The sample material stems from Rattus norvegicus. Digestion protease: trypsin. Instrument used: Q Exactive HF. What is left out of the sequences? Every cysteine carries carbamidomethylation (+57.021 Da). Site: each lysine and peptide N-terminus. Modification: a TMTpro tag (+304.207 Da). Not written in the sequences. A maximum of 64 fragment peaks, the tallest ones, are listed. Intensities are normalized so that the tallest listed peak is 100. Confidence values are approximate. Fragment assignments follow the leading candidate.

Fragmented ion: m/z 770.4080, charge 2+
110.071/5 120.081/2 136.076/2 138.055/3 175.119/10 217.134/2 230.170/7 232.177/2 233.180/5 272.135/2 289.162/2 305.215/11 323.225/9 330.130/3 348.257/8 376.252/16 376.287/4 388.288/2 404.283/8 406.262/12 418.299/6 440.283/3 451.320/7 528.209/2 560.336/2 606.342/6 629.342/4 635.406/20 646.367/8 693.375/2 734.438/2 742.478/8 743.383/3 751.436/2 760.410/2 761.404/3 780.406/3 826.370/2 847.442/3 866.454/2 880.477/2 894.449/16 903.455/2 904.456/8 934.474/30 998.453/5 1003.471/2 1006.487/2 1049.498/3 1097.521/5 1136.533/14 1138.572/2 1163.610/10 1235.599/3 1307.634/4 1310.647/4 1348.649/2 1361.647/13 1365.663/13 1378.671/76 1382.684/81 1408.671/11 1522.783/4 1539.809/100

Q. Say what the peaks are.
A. 120.08 -> immonium F | 175.12 -> y1+ | 272.14 -> y2-NH3+ | 289.16 -> y2+ | 305.22 -> whole tag | 376.29 -> a1+ | 404.28 -> b1+ | 606.34 -> b3+ | 629.34 -> y5-NH3+ | 646.37 -> y5+ | 693.38 -> b4+ | 743.38 -> y6-NH3+ | 760.41 -> y6+ | 761.40 -> p-H2O++ | 780.41 -> b5+ | 847.44 -> y7+ | 866.45 -> a6+ | 894.45 -> b6+ | 934.47 -> y8+ | 1049.50 -> y9+ | 1136.53 -> y10+ | 1138.57 -> b8+ | 1539.81 -> p+

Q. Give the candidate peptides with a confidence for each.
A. VSDSSNPFLNR (99%)

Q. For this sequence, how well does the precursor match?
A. With a calculated m/z of 770.4080, the error comes to +0.1 ppm.

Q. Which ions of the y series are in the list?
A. y1, y2, y5, y6, y7, y8, y9 and y10.